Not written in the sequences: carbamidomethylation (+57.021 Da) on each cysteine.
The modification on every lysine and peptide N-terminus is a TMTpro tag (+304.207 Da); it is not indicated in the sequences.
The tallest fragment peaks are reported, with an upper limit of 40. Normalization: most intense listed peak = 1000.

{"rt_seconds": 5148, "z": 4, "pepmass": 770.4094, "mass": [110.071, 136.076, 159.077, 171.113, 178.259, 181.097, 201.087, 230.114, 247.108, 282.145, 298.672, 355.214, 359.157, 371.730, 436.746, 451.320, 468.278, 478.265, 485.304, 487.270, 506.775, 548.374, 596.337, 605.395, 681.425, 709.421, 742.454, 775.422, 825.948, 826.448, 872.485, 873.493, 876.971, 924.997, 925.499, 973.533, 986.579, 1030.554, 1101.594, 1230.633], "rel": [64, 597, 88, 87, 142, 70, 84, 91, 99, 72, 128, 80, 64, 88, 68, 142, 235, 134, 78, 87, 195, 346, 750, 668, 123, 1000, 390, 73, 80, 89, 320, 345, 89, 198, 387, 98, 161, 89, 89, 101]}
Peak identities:
y1 +K	451.320
y2 +P	548.374
y3 +G	605.395
y4 +H	742.454
y4(2+)	371.730
y5 +M	873.493
y6 +L	986.579
y11(2+)	775.422
y12(2+) +T	825.948
y14(2+) +PT	924.997
b1 +Y	468.278
b2 +Q	596.337
b3 +L	709.421
b4 +Y	872.485
b5 +T	973.533
b6 +G	1030.554
b7 +A	1101.594
b8 +E	1230.633
a3	681.425
internal-TG	159.077
internal-AE	201.087
internal-TGA	230.114
internal-TGAE	359.157
Imm-H	110.071
Imm-Y	136.076
y12(2+)+i	826.448
y14(2+)+i	925.499
Proposed peptide: YQLYTGAEPTTSEFTVLMHGPK
Estimated confidence: high
Modified residues: only the fixed ones | Calculated mass: 3077.6029 Da | Error: +1.8 ppm | Bond coverage: 16 of 21 | From protein: Sarcalumenin (Srl, Q7TQ48) | Protein positions: 120-141 | Protein's organism: Mus musculus | Measured neutral mass: 3077.608 Da | Order not shown by the fragments: P9-T10, S12-V16

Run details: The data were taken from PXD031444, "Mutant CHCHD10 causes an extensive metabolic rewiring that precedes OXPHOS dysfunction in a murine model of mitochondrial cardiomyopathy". The sample was taken from Mus musculus. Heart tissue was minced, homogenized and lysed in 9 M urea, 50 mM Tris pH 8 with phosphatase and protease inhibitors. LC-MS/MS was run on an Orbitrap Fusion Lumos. Recorded for this sample: material: heart. Peptides were produced with trypsin as the protease. Spectra from Orbitrap Fusion Lumos, fragmentation method HCD.